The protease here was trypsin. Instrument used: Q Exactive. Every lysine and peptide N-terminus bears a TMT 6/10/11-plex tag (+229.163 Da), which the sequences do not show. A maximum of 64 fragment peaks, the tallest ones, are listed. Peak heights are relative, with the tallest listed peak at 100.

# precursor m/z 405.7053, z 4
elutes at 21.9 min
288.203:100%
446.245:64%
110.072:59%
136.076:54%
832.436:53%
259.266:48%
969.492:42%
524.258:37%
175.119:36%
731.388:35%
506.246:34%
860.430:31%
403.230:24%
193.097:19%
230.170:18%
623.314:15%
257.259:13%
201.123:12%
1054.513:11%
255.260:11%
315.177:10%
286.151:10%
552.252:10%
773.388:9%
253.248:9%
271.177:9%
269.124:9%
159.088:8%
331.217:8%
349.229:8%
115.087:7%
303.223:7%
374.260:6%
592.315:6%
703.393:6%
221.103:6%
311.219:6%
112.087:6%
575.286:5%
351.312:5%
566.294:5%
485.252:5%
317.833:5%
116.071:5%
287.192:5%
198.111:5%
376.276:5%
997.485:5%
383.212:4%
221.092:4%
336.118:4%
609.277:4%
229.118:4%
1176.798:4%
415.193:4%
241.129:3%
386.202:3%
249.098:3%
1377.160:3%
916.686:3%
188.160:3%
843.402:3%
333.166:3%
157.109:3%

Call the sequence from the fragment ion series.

Since the precursor at m/z 405.7053 has charge 4+, its neutral mass is 1618.792 Da.

With water plus a proton (19.018) as the starting point, the y ladder from the C-terminus reads:
y1 175.119: +156.101 = R
y2 288.203: +113.084 = L/I
y3 403.230: +115.027 = D
y4 566.294: +163.064 = Y
y5 623.314: +57.020 = G
From the final y ion to the full peptide (MH+): 996.49 = a stretch of undetermined residues

The b series goes from the N-terminus, and its starting value is a proton (1.007):
b1 331.217: +330.210 = T with the terminal +229.16
b2 446.245: +115.028 = maybe D
b3 575.286: +129.041 = E
b4 731.388: +156.102 = R
b5 860.430: +129.042 = E
b6 997.485: +137.055 = H
b7 1054.513: +57.028 = G

That gives T<115.028>EREHGYDLR; these steps do not settle the rest. Any L could be I.

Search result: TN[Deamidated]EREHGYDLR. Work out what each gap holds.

115.028 = N[Deamidated] (calculated 115.027)
The whole peptide comes to 1618.790 Da, against 1618.792 measured.

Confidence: 0.99
Peak identities: 288.203 -> y2; 446.245 -> b2; 110.072 -> H immonium; 136.076 -> Y immonium; 832.436 -> a5; 969.492 -> a6; 175.119 -> y1; 731.388 -> b4; 860.430 -> b5; 403.230 -> y3; 193.097 -> GY-CO internal; 230.170 -> intact tag; 623.314 -> y5; 201.123 -> DL-CO internal; 1054.513 -> b7; 286.151 -> ER internal; 552.252 -> EREH internal; 271.177 -> y2-NH3; 331.217 -> b1; 303.223 -> a1; 703.393 -> a4; 112.087 -> R-NH3 immonium; 575.286 -> b3; 566.294 -> y4; 997.485 -> b6; 221.092 -> GY internal; 336.118 -> GYD internal; 229.118 -> DL internal; 415.193 -> ERE internal; 386.202 -> y3-NH3; 843.402 -> b5-NH3; 333.166 -> b6 3+; 157.109 -> y1-H2O